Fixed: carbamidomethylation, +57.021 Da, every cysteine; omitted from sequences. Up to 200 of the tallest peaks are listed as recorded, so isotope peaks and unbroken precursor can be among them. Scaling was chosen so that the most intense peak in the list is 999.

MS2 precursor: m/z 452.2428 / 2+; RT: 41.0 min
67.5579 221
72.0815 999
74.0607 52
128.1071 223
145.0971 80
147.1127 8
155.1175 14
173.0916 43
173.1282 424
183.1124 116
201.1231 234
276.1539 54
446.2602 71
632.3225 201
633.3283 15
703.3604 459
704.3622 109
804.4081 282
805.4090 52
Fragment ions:
ion	m/z
y1 +K	147.1127
y2 +E	276.1539
y4 +GL	446.2602
y6 +GE	632.3225
y7 +A	703.3604
y8 +T	804.4081
b2 +VT	201.1231
b2-18	183.1124
a2	173.1282
TA-28 internal	145.0971
TA internal	173.0916
Imm-V	72.0815
Imm-T	74.0607
y6 isotope	633.3283
y7 isotope	704.3622
y8 isotope	805.4090
Top hit: VTAGEGLEK, firm, 99%
Formula: C38H66N10O15; Theoretical neutral mass: 902.4709 Da; Precursor mass error: +0.1 ppm; From protein: 2-oxoglutarate dehydrogenase E1 component (sucA, Q88FA9); Residues: 213-221; Taxon: Pseudomonas putida; Order taken from the database: G4-E5, G6-L7

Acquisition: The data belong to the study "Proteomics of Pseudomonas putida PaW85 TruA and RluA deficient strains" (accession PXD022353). Organism: Pseudomonas putida KT2440. The sample: strain: PaW85 (KT2440 isogenic); material: whole cells; genotype: rluA deletion; medium: M9 glucose + casamino acids; time: mid-log phase. Proteins were subjected to digestion with trypsin. Acquisition was done on LTQ Orbitrap XL.